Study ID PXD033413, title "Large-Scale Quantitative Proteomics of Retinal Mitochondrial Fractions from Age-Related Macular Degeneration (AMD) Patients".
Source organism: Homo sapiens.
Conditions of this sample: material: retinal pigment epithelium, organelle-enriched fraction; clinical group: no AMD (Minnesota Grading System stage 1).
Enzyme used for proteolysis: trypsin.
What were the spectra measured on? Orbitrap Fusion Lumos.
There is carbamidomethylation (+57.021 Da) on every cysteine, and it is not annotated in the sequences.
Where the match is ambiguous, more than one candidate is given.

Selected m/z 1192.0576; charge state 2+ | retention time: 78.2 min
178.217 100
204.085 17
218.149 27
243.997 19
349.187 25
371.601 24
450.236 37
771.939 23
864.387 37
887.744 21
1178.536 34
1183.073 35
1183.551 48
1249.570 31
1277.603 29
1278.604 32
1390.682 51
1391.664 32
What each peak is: 218.149 (y2) | 349.187 (y3) | 450.236 (y4) | 864.387 (y8) | 1178.536 (b9) | 1277.603 (b10) | 1390.682 (b11) | 1183.551 (prec-NH3++) | 1278.604 (b10 13C)
Suggested sequence: ERETEELYQVIEGQNDTMAK
Reliability: strong
Modified residues: none | Calculated monoisotopic mass: 2382.1009 Da | Precursor mass error: -0.1 ppm | Backbone bonds with an ion: 7 of 19 | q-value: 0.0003 | Order not fixed by the main ion series: E1-Q9, G13-D16, A19-K20